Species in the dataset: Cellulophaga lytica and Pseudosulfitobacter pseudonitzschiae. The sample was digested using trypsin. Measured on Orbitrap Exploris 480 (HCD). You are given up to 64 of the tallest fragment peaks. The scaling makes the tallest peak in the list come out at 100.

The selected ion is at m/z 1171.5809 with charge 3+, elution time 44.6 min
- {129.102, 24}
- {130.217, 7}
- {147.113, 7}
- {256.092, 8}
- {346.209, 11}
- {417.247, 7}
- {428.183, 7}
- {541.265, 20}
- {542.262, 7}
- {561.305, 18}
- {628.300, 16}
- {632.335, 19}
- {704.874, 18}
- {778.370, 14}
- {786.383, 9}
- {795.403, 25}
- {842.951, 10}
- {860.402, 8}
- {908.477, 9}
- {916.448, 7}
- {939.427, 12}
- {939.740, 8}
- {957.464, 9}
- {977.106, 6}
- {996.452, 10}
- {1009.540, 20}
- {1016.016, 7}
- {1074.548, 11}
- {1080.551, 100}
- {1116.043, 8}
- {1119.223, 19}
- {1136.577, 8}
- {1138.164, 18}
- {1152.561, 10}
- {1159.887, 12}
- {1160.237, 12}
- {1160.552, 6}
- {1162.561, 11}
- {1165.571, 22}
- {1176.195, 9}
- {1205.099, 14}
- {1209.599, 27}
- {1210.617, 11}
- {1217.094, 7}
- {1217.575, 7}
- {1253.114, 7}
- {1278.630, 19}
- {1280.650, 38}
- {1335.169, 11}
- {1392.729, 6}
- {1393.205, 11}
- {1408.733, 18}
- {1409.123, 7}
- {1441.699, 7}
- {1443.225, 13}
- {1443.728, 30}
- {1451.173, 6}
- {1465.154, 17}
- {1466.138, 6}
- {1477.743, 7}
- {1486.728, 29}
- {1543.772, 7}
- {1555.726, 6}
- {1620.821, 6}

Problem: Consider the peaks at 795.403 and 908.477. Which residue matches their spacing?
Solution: The residue matching the gap of 113.074 is leucine or isoleucine (L/I), residue mass 113.084.

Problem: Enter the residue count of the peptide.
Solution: 34 residues.

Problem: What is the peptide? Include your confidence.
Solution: {"GTDPGLSTDIFHTEELDYIKAEATLYASGAGAAK": 0.99}

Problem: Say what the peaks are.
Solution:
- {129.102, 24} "y1-18"
- {130.217, 7} "unassigned"
- {147.113, 7} "y1"
- {256.092, 8} "b3-18"
- {346.209, 11} "y4"
- {417.247, 7} "y5"
- {428.183, 7} "b5"
- {541.265, 20} "b6"
- {542.262, 7} "unassigned"
- {561.305, 18} "y7"
- {628.300, 16} "b7"
- {632.335, 19} "y8"
- {704.874, 18} "y15^2"
- {778.370, 14} "y9-17"
- {786.383, 9} "unassigned"
- {795.403, 25} "y9"
- {842.951, 10} "y17^2"
- {860.402, 8} "unassigned"
- {908.477, 9} "y10"
- {916.448, 7} "unassigned"
- {939.427, 12} "b10-18"
- {939.740, 8} "unassigned"
- {957.464, 9} "b10"
- {977.106, 6} "unassigned"
- {996.452, 10} "b18^2"
- {1009.540, 20} "y11"
- {1016.016, 7} "unassigned"
- {1074.548, 11} "unassigned"
- {1080.551, 100} "y12"
- {1116.043, 8} "unassigned"
- {1119.223, 19} "unassigned"
- {1136.577, 8} "y22^2"
- {1138.164, 18} "unassigned"
- {1152.561, 10} "b21^2"
- {1159.887, 12} "unassigned"
- {1160.237, 12} "unassigned"
- {1160.552, 6} "unassigned"
- {1162.561, 11} "unassigned"
- {1165.571, 22} "prec-18^3"
- {1176.195, 9} "unassigned"
- {1205.099, 14} "y23^2"
- {1209.599, 27} "y13"
- {1210.617, 11} "unassigned"
- {1217.094, 7} "b22^2"
- {1217.575, 7} "unassigned"
- {1253.114, 7} "unassigned"
- {1278.630, 19} "y24^2"
- {1280.650, 38} "y14"
- {1335.169, 11} "y25^2"
- {1392.729, 6} "unassigned"
- {1393.205, 11} "unassigned"
- {1408.733, 18} "y15"
- {1409.123, 7} "unassigned"
- {1441.699, 7} "unassigned"
- {1443.225, 13} "y27^2"
- {1443.728, 30} "y27^2 isotope"
- {1451.173, 6} "unassigned"
- {1465.154, 17} "unassigned"
- {1466.138, 6} "unassigned"
- {1477.743, 7} "y28-18^2"
- {1486.728, 29} "y28^2"
- {1543.772, 7} "unassigned"
- {1555.726, 6} "unassigned"
- {1620.821, 6} "unassigned"

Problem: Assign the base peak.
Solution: The peak at m/z 1080.551 is assigned to y12, which represents the last 12 residues (ATLYASGAGAAK), charge 1+.

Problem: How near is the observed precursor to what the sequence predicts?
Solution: The theoretical value, m/z 1171.5738, yields a relative error of +6.1 ppm.

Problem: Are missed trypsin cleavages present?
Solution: n = 1; after K20.

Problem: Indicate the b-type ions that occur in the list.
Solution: b5, b6, b7, b10, b18, b21 and b22.